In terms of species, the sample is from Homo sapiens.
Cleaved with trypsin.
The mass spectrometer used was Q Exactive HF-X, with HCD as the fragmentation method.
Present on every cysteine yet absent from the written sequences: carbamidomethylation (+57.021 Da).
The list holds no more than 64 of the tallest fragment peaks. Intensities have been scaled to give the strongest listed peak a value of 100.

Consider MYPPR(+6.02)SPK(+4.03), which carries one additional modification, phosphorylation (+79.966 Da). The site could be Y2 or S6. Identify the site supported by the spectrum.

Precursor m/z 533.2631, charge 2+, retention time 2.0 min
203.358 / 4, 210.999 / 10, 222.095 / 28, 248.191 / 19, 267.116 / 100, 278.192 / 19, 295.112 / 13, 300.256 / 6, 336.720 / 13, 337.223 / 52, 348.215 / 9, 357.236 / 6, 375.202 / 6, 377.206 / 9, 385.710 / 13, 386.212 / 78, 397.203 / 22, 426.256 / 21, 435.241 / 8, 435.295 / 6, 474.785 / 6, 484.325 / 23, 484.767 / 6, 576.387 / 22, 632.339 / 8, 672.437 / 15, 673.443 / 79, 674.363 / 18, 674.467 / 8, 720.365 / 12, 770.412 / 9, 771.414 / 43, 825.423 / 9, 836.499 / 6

Answer: S6 (MYPPR(+6.02)S(+79.97)PK(+4.03)). Ion(s) y6++ at 386.212, y5 at 674.363 and y6 at 771.414: match for S6, no match for Y2.

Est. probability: 0.99
Assigned peaks: y2 = 248.191; a2 = 267.116; b2 = 295.112; y6-H3PO4++ = 337.223; PPR(+6.02) internal = 357.236; y6-H2O++ = 377.206; y6++ = 386.212; y5-H3PO4 = 576.387; y6-H3PO4 = 673.443; y5 = 674.363; b6-H3PO4 = 720.365; y6 = 771.414; y7-H3PO4 = 836.499